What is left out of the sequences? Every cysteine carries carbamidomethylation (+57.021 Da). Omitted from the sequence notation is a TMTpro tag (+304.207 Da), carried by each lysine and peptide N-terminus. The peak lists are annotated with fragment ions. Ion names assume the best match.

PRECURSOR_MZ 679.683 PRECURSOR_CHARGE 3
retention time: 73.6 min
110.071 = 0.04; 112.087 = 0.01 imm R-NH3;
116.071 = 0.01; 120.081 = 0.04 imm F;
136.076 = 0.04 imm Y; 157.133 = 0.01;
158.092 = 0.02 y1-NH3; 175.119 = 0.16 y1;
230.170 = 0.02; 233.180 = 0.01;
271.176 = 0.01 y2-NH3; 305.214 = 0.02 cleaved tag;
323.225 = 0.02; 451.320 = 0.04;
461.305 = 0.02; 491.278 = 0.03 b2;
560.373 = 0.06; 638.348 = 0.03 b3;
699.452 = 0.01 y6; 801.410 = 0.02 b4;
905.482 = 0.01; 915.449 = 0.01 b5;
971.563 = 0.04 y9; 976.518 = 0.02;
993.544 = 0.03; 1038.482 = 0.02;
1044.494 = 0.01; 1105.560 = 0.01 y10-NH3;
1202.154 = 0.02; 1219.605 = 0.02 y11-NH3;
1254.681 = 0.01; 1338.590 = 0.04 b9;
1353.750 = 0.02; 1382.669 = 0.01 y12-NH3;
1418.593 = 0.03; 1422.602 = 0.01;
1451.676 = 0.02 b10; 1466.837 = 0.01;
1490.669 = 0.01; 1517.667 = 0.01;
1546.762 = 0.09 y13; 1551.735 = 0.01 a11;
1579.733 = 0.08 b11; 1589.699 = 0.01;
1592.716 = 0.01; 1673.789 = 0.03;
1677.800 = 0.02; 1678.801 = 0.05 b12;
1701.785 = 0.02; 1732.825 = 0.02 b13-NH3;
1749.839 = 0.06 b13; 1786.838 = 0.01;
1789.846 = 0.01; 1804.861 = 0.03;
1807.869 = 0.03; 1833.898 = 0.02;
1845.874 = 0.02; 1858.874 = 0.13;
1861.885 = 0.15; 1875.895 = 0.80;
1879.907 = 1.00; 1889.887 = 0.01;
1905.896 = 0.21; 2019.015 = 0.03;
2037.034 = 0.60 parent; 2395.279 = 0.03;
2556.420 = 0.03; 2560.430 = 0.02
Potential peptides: {"GEFYNEASNLQVAIR plus a sodium ion in place of a proton (+21.982 Da), site not determined": 0.90}
Source protein: NADH dehydrogenase [ubiquinone] flavoprotein 1, mitochondrial (Ndufv1, A0A8I6ALF5); Residues: 160-174; Organism: Rattus norvegicus

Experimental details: In terms of species, the sample is from Rattus norvegicus. The sample: material: hippocampus; time: aged (70 weeks old at start); tmt mix: ethanol gavage and water gavage rats; fraction: 21. Cleavage enzyme: trypsin. Tandem mass spectra were obtained on Q Exactive HF.